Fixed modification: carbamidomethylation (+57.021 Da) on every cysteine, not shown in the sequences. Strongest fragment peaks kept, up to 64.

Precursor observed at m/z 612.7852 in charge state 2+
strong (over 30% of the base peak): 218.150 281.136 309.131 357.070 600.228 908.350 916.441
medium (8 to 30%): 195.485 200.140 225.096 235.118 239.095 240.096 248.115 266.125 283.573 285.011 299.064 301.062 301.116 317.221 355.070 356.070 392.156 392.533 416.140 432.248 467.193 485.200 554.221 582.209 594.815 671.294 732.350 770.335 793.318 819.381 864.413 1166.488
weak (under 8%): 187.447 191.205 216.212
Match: [+43.0058]-GAHPSGGADDVAK (85%)
Mods: carbamylation on the N-terminus
Elemental formula: C49H77N17O20
Calculated mass: 1223.5531 Da
Mass error: +2.3 ppm
Share of listed intensity explained: 52%
Cleavages seen: 6 of 12
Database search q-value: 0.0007
From protein: Cytoskeleton-associated protein 4 (CKAP4, Q07065)
Taxon: Homo sapiens
Measured neutral mass: 1223.556 Da
Order taken from the database: G1-H3, G6-D9, A12-K13
Marked peaks:
200.140,y(2)-H2O
218.150,y(2)
235.118,internal-HP
281.136,a(3)
301.116,internal-GGAD
309.131,b(3)
317.221,y(3)
432.248,y(4)
485.200,internal-PSGGAD
732.350,y(8)
793.318,b(9)
819.381,y(9)
908.350,b(10)
916.441,y(10)

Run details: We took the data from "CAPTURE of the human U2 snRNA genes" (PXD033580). Sample: Homo sapiens. The sample: strain: HEK293 stably expressing dCas9BAP and BirA; material: crosslinked chromatin; treatment: no guide (dCas9 alone); extract: streptavidin pull-down of biotinylated dCas9 (CAPTURE). The enzyme used for digestion was trypsin. The mass spectrometer used was Q Exactive, with HCD as the fragmentation method.